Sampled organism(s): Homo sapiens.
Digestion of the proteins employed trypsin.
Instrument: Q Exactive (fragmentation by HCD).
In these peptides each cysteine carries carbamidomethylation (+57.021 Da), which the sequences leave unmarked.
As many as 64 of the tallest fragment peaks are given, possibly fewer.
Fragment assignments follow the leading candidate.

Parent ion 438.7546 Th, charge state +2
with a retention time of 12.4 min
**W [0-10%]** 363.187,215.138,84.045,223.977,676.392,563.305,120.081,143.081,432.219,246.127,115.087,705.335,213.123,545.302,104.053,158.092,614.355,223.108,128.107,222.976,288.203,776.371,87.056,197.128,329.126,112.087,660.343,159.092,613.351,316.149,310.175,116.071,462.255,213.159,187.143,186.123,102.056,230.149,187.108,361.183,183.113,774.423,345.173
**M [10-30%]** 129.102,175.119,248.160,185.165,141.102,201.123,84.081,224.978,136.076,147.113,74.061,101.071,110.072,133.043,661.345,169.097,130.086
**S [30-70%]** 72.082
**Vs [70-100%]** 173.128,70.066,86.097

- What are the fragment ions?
  * 147.113 = y1
* 248.160 = y2
* 363.187 = y3
* 462.255 = y4
* 563.305 = y5
* 676.392 = y6
* 201.123 = b2
* 129.102 = y1-H2O
* 130.086 = y1-NH3
* 230.149 = y2-H2O
* 345.173 = y3-H2O
* 183.113 = b2-H2O
* 74.061 = a1
* 173.128 = a2
* 185.165 = int VI-CO
* 187.143 = int IT-CO
* 197.128 = int IT-H2O
* 213.159 = int VI
* 215.138 = int IT
* 316.149 = int TVD
* 72.082 = imm(V)
* 84.081 = imm(K-NH3)
* 86.097 = imm(L/I)

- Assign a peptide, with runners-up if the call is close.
  TVITVDTK (near certain, 99%)

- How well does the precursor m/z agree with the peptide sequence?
  The computed m/z is 438.7555; the error is therefore -2.0 ppm.

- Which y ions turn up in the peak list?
  y1, y2, y3, y4, y5 and y6.

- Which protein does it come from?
  Filamin-A (FLNA, P21333), residues 1670 to 1677.

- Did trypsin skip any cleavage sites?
  None were missed.